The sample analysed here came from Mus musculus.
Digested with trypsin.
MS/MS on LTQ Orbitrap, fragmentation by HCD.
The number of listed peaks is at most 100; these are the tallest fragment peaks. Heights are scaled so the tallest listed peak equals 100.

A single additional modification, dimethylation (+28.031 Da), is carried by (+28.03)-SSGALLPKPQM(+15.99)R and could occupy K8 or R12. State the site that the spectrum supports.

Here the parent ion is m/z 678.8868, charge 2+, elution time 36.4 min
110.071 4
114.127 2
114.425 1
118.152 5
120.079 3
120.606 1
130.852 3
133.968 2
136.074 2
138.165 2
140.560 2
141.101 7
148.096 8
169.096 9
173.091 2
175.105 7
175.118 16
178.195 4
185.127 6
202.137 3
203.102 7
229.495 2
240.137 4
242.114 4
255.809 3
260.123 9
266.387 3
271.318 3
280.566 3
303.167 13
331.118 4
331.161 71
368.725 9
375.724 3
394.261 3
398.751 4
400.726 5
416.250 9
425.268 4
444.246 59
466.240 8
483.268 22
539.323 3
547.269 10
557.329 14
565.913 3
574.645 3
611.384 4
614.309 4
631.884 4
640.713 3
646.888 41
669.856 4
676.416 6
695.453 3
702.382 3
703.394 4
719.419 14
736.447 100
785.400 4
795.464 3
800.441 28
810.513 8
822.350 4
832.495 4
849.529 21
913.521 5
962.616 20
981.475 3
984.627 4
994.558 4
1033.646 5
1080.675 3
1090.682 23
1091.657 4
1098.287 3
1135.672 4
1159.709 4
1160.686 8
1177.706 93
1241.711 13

The fragment evidence, y1 at 175.118, y4 at 547.269 and b8 at 810.513, agrees with K8 but not with R12. The location is K8: (+28.03)-SSGALLPK(+28.03)PQM(+15.99)R.

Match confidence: strong
Matched peaks: y1 (175.118) | y4 (547.269) | y5 (703.394) | y6 (800.441) | y6^2 (400.726) | y7 (913.521) | y11 (1241.711) | b2 (203.102) | b3 (260.123) | b4 (331.161) | b5 (444.246) | b6 (557.329) | b8 (810.513) | y4-64 (483.268) | y6-64 (736.447) | y6-64^2 (368.725) | y7-64 (849.529) | y8-64 (962.616) | y9-64 (1033.646) | y11-64 (1177.706) | b3-18 (242.114) | b6-18 (539.323) | a2 (175.105) | a4 (303.167) | a5 (416.250) | precursor-64^2 (646.888)